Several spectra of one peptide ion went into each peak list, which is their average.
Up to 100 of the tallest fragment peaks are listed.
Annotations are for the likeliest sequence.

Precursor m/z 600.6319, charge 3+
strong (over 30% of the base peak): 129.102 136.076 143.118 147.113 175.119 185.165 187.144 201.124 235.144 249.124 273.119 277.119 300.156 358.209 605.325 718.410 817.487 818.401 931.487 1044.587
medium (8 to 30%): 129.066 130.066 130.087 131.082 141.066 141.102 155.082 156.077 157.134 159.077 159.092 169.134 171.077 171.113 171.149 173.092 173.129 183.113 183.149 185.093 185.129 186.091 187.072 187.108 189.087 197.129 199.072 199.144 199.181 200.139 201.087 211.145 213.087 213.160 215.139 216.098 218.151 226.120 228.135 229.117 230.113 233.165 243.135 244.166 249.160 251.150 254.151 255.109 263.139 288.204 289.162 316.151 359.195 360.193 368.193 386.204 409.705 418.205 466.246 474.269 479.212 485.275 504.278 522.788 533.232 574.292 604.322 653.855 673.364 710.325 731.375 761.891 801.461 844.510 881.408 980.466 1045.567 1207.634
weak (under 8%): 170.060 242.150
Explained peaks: 175.12 y1 +R, 289.16 y3 +GG, 418.21 y4 +E, 533.23 y5 +D, 1045.57 y9, 277.12 b2 +FE, 818.40 y14-NH3^2+, 249.12 a2, 136.08 immonium Y
Possible peptides:
1. FESEVYILSK[+71.0371]DEGGR (prob. 0.90)
Explained intensity: 17%; Backbone bonds with an ion: 6 of 14

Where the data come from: Sample origin: Escherichia coli. The fragmentation method was HCD.